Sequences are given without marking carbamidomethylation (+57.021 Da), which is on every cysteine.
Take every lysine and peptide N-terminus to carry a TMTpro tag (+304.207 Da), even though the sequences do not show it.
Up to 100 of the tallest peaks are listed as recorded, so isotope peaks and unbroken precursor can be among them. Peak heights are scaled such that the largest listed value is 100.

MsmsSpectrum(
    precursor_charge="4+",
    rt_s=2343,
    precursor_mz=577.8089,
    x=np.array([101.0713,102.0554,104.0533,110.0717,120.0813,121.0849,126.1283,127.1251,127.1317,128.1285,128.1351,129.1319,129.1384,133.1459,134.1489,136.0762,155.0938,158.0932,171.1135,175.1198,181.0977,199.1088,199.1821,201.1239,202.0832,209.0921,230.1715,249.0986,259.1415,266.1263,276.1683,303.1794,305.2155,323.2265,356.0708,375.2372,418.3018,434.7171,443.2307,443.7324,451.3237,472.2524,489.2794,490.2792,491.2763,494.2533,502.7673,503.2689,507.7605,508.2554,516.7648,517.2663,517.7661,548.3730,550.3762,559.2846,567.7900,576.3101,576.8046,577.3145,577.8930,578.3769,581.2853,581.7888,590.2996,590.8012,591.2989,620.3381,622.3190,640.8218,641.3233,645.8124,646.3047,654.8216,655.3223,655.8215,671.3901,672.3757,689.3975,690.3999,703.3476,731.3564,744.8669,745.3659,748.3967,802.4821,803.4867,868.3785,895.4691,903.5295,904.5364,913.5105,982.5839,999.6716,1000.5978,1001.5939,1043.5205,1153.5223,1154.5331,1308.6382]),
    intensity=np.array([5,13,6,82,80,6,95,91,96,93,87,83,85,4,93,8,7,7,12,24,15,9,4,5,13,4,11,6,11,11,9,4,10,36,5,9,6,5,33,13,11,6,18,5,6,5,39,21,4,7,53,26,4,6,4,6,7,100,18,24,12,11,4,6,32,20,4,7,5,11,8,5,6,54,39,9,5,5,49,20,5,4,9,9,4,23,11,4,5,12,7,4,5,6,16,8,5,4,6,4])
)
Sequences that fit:
#1 HQSGGNFFEPTLLSNVTR [99%]
Mods: only the fixed ones
Formula: C96[13C]7H159N27[15N]2O31
Error: +5.7 ppm
Matched intensity: 76%
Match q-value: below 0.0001
Organism: Mus musculus
Observed mass: 2307.206 Da
Stretches of unproven order: H1-N6, L13-S14
Marked peaks:
immonium Q	101.07
immonium E	102.06
immonium H	110.07
immonium F	120.08
immonium F 13C	121.08
tag reporter	126.13
tag reporter	127.13
tag reporter	127.13
tag reporter	128.13
tag reporter	128.14
tag reporter	129.13
tag reporter	129.14
tag reporter	133.15
tag reporter	134.15
y1-NH3	158.09
internal PT-CO	171.11
y1	175.12
internal PT-H2O	181.10
internal PT	199.11
internal LS	201.12
internal SN	202.08
y2-NH3	259.14
y2	276.17
tag ion	305.22
y3	375.24
b6-NH3 2+	434.72
b6 2+	443.23
b6 2+ 13C	443.73
y4-NH3	472.25
y4	489.28
y4 13C	490.28
b7-H2O 2+	507.76
b7-NH3 2+	508.26
b7 2+	516.76
b7 2+ 13C	517.27
b7 2+ 13C2	517.77
y5-NH3	559.28
b8-NH3 2+	581.79
b8 2+	590.30
b8 2+ 13C	590.80
b8 2+ 13C2	591.30
b9-H2O 2+	645.81
b9-NH3 2+	646.30
b9 2+	654.82
b9 2+ 13C	655.32
b9 2+ 13C2	655.82
y6-H2O	671.39
y6-NH3	672.38
y6	689.40
y6 13C	690.40
b10 2+	703.35
b11-H2O 2+	744.87
b11-H2O 2+ 13C	745.37
y7	802.48
y7 13C	803.49
y8	903.53
y8 13C	904.54
b9	1308.64

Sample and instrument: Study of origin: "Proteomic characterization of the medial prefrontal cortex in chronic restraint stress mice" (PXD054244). Organism: Mus musculus. Sample conditions: material: medial prefrontal cortex. Digestion: trypsin. The mass spectrometer was Orbitrap Fusion Lumos.